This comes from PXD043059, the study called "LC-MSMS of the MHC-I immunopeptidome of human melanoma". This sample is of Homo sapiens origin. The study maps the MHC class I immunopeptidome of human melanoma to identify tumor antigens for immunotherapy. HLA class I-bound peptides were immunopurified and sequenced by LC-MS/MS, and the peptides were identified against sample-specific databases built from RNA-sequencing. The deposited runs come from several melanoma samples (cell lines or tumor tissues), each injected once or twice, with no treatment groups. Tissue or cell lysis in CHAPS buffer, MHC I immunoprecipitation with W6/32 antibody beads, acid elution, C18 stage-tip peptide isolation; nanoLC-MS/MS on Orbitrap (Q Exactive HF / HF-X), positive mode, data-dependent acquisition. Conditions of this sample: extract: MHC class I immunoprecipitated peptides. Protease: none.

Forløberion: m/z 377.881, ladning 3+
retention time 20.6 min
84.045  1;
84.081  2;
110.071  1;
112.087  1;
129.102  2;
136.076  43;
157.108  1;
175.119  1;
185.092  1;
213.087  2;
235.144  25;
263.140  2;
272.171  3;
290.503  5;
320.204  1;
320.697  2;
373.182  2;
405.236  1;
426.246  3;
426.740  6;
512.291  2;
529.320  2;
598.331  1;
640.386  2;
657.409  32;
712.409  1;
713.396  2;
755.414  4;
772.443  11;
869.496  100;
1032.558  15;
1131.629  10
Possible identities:
1) VYPDKTRPR [very high]
Modifications: none
Bonds covered: 7 of 8
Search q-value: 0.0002
From protein: Histone acetyltransferase type B catalytic subunit (HAT1, O14929)
Location: 229-237
Organism: Homo sapiens
Order taken from the database: T6-R7
Fragment annotation:
- 84.081: immonium K-NH3
- 112.087: immonium R-NH3
- 136.076: immonium Y
- 157.108: y1-H2O
- 175.119: y1
- 185.092: internal PD-CO
- 213.087: internal PD
- 235.144: a2
- 263.140: b2
- 272.171: y2
- 290.503: y7+++
- 320.204: y5-H2O++
- 320.697: y5-NH3++
- 426.246: y7-H2O++
- 426.740: y7-NH3++
- 512.291: y4-NH3
- 529.320: y4
- 598.331: internal PDKTR
- 640.386: y5-NH3
- 657.409: y5
- 755.414: y6-NH3
- 772.443: y6
- 869.496: y7
- 1032.558: y8
- 1131.629: precursor